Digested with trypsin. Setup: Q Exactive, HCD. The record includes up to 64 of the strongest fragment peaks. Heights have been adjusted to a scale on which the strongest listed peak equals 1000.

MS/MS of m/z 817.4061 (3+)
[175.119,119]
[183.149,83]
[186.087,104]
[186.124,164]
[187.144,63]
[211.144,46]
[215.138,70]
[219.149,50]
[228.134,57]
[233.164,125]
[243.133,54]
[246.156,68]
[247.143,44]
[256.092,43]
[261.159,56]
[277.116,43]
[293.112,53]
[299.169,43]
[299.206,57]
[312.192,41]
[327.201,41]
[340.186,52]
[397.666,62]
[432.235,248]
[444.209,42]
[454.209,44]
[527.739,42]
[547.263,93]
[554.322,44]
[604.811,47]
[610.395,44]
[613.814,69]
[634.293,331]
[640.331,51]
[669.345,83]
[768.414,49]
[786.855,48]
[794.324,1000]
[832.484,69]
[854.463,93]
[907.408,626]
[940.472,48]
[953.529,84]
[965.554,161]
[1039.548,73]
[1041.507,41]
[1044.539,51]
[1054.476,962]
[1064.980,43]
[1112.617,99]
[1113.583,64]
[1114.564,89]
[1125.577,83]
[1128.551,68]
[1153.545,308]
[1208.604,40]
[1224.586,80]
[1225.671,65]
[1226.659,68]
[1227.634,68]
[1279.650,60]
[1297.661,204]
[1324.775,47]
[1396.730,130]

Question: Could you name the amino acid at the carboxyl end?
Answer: Arginine [R].

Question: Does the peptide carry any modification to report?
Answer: Reportable modification: yes; carbamidomethylation on C17.

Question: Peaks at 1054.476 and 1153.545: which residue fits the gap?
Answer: Measured gap 99.069 versus residue mass 99.068: a match to valine (V).

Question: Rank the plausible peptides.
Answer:
1) GKPITIEDVGDTAVFLC(cam)SDWAR (prob. 0.99)

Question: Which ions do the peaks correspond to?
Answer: [(794.324, "y6"), (1054.476, "y8"), (907.408, "y7"), (634.293, "y5"), (1153.545, "y9"), (432.235, "y3"), (1297.661, "b13"), (186.124, "b2"), (1396.730, "b14"), (233.164, "int. FL-CO"), (175.119, "y1"), (547.263, "y4"), (854.463, "b8"), (953.529, "b9"), (669.345, "int. PITIED"), (1125.577, "b11"), (183.149, "int. PI-CO"), (1224.586, "y10"), (215.138, "int. IT"), (613.814, "b12^2"), (246.156, "y2"), (187.144, "int. IT-CO"), (397.666, "y6^2"), (1279.650, "b13-H2O"), (261.159, "int. FL"), (243.133, "int. IE"), (640.331, "b13-H2O^2"), (219.149, "int. VF-CO"), (604.811, "b12-H2O^2"), (211.144, "int. PI"), (610.395, "b6"), (454.209, "y7^2"), (247.143, "int. VF"), (554.322, "int. PITIE"), (527.739, "y8^2"), (312.192, "int. PIT"), (1208.604, "b12-H2O")]

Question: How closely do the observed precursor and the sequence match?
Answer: The m/z should be 817.4055 in theory, so the error is +0.7 ppm.